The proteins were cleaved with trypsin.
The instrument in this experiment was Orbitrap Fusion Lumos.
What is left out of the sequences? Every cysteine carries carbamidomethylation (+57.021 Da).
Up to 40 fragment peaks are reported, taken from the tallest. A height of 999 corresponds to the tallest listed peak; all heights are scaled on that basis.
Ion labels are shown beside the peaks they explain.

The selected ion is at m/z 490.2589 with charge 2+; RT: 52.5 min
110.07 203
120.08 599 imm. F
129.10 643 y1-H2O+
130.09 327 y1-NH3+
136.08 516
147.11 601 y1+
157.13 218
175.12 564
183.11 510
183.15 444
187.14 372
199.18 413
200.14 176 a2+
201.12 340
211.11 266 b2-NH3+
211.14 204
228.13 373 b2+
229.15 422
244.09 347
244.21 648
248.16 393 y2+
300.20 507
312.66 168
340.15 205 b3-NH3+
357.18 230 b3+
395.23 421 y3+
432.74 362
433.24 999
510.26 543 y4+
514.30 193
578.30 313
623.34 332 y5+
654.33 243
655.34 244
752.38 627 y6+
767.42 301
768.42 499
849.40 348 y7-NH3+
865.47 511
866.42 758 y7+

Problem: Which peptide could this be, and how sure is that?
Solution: LNELDFTK, probability 0.99

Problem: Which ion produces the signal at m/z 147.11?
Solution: You are looking at y1+ at m/z 147.11, which corresponds to the last residue (K), charge 1+.